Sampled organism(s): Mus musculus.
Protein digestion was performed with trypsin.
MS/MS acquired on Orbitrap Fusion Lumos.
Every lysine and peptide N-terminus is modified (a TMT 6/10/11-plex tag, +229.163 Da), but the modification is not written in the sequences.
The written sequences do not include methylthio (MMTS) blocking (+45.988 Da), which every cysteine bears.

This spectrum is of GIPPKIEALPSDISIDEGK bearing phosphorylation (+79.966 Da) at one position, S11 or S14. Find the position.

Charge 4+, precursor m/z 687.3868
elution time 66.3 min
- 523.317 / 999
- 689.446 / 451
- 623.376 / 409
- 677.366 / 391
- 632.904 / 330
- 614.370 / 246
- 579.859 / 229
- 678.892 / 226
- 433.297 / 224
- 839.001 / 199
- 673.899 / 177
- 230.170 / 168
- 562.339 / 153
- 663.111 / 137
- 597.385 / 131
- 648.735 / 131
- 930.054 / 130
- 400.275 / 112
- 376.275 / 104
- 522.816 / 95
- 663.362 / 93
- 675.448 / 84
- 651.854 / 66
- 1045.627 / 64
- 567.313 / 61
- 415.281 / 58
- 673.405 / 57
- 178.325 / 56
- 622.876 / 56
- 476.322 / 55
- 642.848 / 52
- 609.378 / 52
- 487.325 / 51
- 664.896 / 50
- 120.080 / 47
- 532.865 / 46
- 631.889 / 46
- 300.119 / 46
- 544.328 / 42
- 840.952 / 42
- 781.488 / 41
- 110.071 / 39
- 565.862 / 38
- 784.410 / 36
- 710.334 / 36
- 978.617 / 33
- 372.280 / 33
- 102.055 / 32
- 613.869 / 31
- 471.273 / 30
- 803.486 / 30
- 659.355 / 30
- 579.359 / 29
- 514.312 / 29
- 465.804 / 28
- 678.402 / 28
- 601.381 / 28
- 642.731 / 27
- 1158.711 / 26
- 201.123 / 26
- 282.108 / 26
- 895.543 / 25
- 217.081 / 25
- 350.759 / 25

Looking at b11++ at 781.488, b12++ at 839.001 and b13++ at 895.543, the match is with S14, not with S11. The site of modification is S14; the peptide is GIPPKIEALPSDIS[+79.9663]IDEGK.

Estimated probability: 99%
Marked peaks: 102.055: imm E; 230.170: intact tag; 282.108: PSD-H2O internal; 300.119: PSD internal; 372.280: a2; 376.275: y1; 400.275: b2; 433.297: y2; 476.322: b5++; 532.865: b6++; 544.328: y3-H2O; 562.339: y3; 597.385: b7++; 632.904: b8++; 659.355: y4-H2O; 677.366: y4; 689.446: b9++; 781.488: b11++; 839.001: b12++; 895.543: b13++; 930.054: b14-H3PO4++